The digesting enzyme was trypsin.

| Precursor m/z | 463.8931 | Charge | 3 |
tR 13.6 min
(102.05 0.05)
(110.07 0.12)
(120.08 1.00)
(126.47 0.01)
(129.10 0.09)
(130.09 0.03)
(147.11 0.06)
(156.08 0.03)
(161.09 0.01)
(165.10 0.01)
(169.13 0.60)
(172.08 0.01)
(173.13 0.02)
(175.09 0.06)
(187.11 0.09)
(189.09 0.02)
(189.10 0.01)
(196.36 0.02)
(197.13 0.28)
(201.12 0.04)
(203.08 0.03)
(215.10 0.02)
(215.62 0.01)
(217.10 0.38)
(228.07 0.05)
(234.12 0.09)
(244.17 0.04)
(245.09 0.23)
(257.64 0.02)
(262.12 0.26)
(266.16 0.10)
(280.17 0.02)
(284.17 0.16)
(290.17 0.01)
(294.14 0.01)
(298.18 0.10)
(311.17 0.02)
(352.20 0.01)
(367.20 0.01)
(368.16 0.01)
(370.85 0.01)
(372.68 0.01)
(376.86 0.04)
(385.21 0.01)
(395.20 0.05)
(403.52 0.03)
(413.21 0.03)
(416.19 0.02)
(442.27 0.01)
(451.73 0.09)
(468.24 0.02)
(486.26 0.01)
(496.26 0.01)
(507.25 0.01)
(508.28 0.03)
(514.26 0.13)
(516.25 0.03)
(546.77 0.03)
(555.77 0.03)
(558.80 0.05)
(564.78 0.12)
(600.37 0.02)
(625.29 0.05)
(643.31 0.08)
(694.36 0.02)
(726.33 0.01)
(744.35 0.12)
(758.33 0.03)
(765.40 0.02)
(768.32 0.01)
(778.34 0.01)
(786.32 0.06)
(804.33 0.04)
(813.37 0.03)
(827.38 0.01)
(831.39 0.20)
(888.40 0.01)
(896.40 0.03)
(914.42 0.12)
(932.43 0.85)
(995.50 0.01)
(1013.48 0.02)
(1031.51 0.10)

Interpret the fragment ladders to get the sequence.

A precursor at m/z 463.8931 with charge 3+ means a neutral mass of 1388.657 Da.

The y ions, taken from the C-terminus, build up from water plus a proton (19.018):
y1 147.11: +128.09 = K
y2 284.17: +137.06 = H
y3 413.21: +129.04 = E
y4 514.26: +101.05 = T
y5 643.31: +129.05 = E
y6 744.35: +101.04 = T
y7 831.39: +87.04 = S
y8 932.43: +101.04 = T
y9 1031.51: +99.08 = V
Last y ion to MH+: 358.15 = residues left unassigned

These steps get as far as <gap 358.15>VTSTETEHK, leaving the gaps open.

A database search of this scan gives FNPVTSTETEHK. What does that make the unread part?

- FNP: calculated 358.164, observed 358.15
Whole peptide: calculated 1388.657 Da, measured 1388.657.

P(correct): 0.99
Fragment assignments: [(120.08, "immonium F"), (932.43, "y8"), (169.13, "int(PV-CO)"), (197.13, "int(PV)"), (262.12, "b2"), (245.09, "b2-NH3"), (831.39, "y7"), (284.17, "y2"), (514.26, "y4"), (914.42, "y8-H2O"), (564.78, "y10++"), (110.07, "immonium H"), (744.35, "y6"), (298.18, "int(PVT)"), (1031.51, "y9"), (266.16, "y2-H2O"), (129.10, "y1-H2O"), (234.12, "a2"), (643.31, "y5"), (147.11, "y1"), (625.29, "y5-H2O"), (395.20, "y3-H2O"), (376.86, "y10+++"), (201.12, "int(VT)"), (516.25, "y9++"), (413.21, "y3"), (555.77, "y10-H2O++"), (813.37, "y7-H2O"), (130.09, "y1-NH3"), (173.13, "int(VT-CO)"), (1013.48, "y9-H2O"), (189.09, "int(TS)"), (280.17, "int(PVT-H2O)"), (416.19, "y7++"), (257.64, "y4++"), (311.17, "int(NPV)"), (372.68, "y6++"), (507.25, "y9-H2O++"), (161.09, "int(TS-CO)"), (368.16, "int(TEH)"), (385.21, "int(PVTS)"), (486.26, "int(PVTST)"), (496.26, "y4-H2O")]